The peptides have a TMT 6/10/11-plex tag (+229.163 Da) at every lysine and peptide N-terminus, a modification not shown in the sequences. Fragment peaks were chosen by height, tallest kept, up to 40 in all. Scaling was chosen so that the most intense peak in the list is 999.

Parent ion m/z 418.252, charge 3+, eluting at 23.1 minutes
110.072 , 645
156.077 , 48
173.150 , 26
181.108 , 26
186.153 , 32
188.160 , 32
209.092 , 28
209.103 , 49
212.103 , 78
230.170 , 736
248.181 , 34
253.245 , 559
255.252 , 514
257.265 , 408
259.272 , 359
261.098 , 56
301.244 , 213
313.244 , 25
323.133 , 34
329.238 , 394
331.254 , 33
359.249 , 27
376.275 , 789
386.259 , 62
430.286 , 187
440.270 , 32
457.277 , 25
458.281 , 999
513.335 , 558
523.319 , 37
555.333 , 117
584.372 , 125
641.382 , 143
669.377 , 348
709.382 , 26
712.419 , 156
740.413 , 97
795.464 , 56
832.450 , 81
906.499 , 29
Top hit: VEPNAHK 0.99
Chemical formula: C50[13C]8H95N13[15N]2O15
Calculated mass: 1251.7341 Da
Explained intensity: 71%
Backbone bonds with an ion: 6 of 6
Source protein: STI1 domain-containing protein (KIW84_042089, A0A9D4XES0)
Taxon: Pisum sativum
Order not shown by the fragments: none
Fragment matches: y1 = 376.275, y2 = 513.335, y3 = 584.372, y5 = 795.464, b1 = 329.238, b2 = 458.281, b3 = 555.333, b4 = 669.377, b5 = 740.413, y1-NH3 = 359.249, y6-H2O = 906.499, b2-H2O = 440.270, a1 = 301.244, a2 = 430.286, a4 = 641.382, a5 = 712.419, int(AH-CO) = 181.108, int(AH) = 209.103, int(PN) = 212.103, imm(H) = 110.072, tag ion = 230.170

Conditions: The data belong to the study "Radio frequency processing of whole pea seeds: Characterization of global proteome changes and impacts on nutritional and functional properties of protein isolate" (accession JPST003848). The sample comes from Lathyrus oleraceus subsp. oleraceus. Sample conditions: material: seed protein isolate. Enzyme: trypsin. Data were collected on Q Exactive.